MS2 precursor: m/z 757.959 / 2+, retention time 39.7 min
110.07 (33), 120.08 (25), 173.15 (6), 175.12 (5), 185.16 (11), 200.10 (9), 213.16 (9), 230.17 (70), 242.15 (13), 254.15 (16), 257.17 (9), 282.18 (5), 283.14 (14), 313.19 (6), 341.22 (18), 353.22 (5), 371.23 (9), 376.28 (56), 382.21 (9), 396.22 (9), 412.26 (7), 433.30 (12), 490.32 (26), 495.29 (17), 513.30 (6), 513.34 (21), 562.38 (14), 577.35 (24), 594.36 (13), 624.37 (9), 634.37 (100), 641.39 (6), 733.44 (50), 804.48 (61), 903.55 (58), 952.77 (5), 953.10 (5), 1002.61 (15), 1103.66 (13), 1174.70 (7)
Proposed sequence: VLQATVVAVGSGGK(tmt) (prob. 99%)
Mods: a TMT 6/10/11-plex tag on K14 | Monoisotopic mass: 1513.9031 Da | Matched intensity: 76% | Bond coverage: 12 of 13 | Measured neutral mass: 1513.903 Da
What each peak is: 185.16 (a2) | 200.10 (QA internal) | 213.16 (b2) | 230.17 (intact tag) | 242.15 (LQ internal) | 313.19 (LQA internal) | 341.22 (b3) | 371.23 (ATVV internal) | 376.28 (y1) | 412.26 (b4) | 433.30 (y2) | 490.32 (y3) | 495.29 (b5-H2O) | 513.30 (b5) | 577.35 (y4) | 594.36 (b6-H2O) | 634.37 (y5) | 733.44 (y6) | 804.48 (y7) | 903.55 (y8) | 1002.61 (y9) | 1103.66 (y10) | 1174.70 (y11)

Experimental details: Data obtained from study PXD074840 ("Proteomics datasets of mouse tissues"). The material is from Mus musculus. Peptides were generated by digestion with trypsin. Recorded with HCD fragmentation (instrument: Orbitrap Exploris 240).